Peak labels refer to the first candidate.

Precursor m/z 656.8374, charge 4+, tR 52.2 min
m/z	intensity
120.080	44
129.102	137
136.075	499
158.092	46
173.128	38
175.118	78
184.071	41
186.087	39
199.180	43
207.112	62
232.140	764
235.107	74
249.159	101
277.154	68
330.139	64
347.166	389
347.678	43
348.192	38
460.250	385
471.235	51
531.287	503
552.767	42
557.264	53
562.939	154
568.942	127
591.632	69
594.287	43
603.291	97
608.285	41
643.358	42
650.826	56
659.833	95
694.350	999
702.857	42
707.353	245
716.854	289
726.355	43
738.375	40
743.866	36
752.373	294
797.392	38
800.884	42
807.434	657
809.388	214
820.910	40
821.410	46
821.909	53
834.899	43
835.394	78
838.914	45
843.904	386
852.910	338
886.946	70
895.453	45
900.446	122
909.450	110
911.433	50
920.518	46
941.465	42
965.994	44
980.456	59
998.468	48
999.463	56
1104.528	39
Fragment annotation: 175.118 y1; 232.140 y2; 347.166 y3; 460.250 y4; 531.287 y5; 694.350 y6; 347.678 y6^2+; 807.434 y7; 920.518 y8; 608.285 b5; 707.353 b6; 941.465 b8; 471.235 b8^2+; 1104.528 b9; 552.767 b9^2+; 603.291 b10^2+; 659.833 b11^2+; 716.854 b12^2+; 752.373 b13^2+; 809.388 b14^2+; 852.910 b15^2+; 568.942 b15^3+; 909.450 b16^2+; 965.994 b17^2+; 158.092 y1-NH3; 330.139 y3-NH3; 643.358 b6-CH4SO; 594.287 b10-H2O^2+; 650.826 b11-H2O^2+; 743.866 b13-NH3^2+; 800.884 b14-NH3^2+; 843.904 b15-H2O^2+; 900.446 b16-H2O^2+; 186.087 int. NA; 207.112 int. YA-CO; 235.107 int. YA; 249.159 int. IY-CO; 277.154 int. IY; 348.192 int. IYA; 726.355 int. PHYTLN; 120.080 imm. F; 136.075 imm. Y
Candidate peptides:
  KNAM[Oxidation]FVPHYTLNANSIIYALN[Deamidated]GR	very high
Calculated mass: 2623.3217 Da; Protein: Glycinin G2 (GY2, P04405); Protein positions: 356-378; Organism: Glycine max; Residues whose order the peaks leave open: K1-F5, P7-H8

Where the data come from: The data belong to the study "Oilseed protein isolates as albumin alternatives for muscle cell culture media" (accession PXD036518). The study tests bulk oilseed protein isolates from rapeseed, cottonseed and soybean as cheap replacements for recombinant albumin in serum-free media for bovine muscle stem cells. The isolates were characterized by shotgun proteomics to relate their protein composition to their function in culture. enzyme=trypsin. How were the spectra acquired? On Orbitrap Exploris 480, using HCD.